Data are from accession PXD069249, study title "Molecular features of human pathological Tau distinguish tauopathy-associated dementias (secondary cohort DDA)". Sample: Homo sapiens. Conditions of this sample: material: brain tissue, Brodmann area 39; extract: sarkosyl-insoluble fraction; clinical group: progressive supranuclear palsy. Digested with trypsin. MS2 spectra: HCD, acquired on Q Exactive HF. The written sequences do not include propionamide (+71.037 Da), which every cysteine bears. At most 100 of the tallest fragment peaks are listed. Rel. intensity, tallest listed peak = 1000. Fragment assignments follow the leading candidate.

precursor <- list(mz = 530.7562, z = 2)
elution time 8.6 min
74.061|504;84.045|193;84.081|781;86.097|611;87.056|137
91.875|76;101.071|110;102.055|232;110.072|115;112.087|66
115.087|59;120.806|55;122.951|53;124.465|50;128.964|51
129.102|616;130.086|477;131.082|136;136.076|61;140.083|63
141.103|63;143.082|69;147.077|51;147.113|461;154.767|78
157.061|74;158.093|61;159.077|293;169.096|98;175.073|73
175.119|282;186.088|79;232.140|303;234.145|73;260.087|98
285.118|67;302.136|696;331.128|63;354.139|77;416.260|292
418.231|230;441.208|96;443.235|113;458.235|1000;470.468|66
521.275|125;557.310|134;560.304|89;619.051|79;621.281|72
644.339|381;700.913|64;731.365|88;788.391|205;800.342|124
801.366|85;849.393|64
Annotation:
y1 175.119
y2 232.140
y4 458.235
y5 557.310
y6 644.339
y7 731.365
y8 788.391
b2 159.077
y1-17 158.093
y4-17 441.208
a1 74.061
a2 131.082
imm. E-18 84.045
imm. N 87.056
imm. E 102.055
imm. R-17 112.087
Matches:
  TGNGSSVPEGR [99%]
Elemental formula: C41H69N15O18; Explained intensity: 38%; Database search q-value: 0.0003; Observed mass: 1059.498 Da